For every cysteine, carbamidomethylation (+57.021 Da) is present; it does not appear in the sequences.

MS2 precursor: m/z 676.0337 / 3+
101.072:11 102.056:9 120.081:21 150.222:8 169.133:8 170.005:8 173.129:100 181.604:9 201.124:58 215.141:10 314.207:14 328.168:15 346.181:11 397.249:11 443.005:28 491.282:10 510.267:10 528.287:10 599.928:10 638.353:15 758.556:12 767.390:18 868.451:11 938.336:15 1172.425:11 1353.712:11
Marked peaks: 491.28 -> y5 | 638.35 -> y6 +F | 767.39 -> y7 +E | 868.45 -> y8 +T | 201.12 -> b2 +TV | 314.21 -> b3 +L | 528.29 -> b5-18 | 173.13 -> a2 | 215.14 -> TI internal | 328.17 -> LMT-18 internal | 346.18 -> LMT internal | 102.06 -> imm(E) | 120.08 -> imm(F)
Best match: TVLMTILSGLETEFSGTVK
Confidence in the match: 90%
Mods: none | Calculated monoisotopic mass: 2025.0704 Da | Precursor mass error: +4.4 ppm | Intensity explained: 66% | Bond coverage: 6 of 18

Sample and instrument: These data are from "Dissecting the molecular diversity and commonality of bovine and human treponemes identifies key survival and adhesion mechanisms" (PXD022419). Digestion was done with trypsin. Spectra from Q Exactive.